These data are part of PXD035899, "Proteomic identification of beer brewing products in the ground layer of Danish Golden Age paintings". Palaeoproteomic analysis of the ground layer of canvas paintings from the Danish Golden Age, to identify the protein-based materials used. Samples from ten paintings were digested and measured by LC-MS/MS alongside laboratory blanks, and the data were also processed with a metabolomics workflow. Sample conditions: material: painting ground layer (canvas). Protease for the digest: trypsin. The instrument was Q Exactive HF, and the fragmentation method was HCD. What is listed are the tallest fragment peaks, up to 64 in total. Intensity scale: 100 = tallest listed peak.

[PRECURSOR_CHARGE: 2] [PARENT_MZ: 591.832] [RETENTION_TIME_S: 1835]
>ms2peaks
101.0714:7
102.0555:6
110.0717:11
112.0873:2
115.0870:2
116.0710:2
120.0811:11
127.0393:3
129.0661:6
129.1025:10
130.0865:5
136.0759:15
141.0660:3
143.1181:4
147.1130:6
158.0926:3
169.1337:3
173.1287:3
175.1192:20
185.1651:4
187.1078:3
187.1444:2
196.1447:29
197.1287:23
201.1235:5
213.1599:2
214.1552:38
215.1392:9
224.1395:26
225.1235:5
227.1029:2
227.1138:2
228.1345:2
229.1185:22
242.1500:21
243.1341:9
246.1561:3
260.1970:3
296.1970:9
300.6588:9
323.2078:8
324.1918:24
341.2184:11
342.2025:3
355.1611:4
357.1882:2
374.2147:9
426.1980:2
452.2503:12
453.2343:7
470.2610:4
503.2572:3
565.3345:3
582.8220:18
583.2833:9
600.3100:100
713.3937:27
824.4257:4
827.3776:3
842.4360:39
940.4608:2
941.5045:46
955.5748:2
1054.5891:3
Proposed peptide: QLVQ[+0.9840]IPEQAR
Posterior probability: 99%
Elemental formula: C51H87N15O17 | Residues the ladder does not order: none
What each peak is: a1 = 101.0714 | immonium E = 102.0555 | immonium R-17 = 112.0873 | y1-17 = 158.0926 | y1 = 175.1192 | int(LV-28) = 185.1651 | int(VQ[+0.9840]-28) = 201.1235 | int(LV) = 213.1599 | a2 = 214.1552 | int(Q[+0.9840]I-28) = 215.1392 | b2-18 = 224.1395 | b2-17 = 225.1235 | int(PE) = 227.1029 | int(VQ[+0.9840]) = 229.1185 | b2 = 242.1500 | int(Q[+0.9840]I) = 243.1341 | y2 = 246.1561 | y5^2+ = 300.6588 | b3-18 = 323.2078 | b3-17 = 324.1918 | b3 = 341.2184 | int(LVQ[+0.9840]) = 342.2025 | int(PEQ) = 355.1611 | y3-17 = 357.1882 | y3 = 374.2147 | int(PEQA) = 426.1980 | b4-18 = 452.2503 | b4-17 = 453.2343 | b4 = 470.2610 | y4 = 503.2572 | b5-18 = 565.3345 | precursor-18^2+ = 582.8220 | y5-17 = 583.2833 | y5 = 600.3100 | y6 = 713.3937 | y7-18 = 824.4257 | y7 = 842.4360 | y8 = 941.5045 | y9 = 1054.5891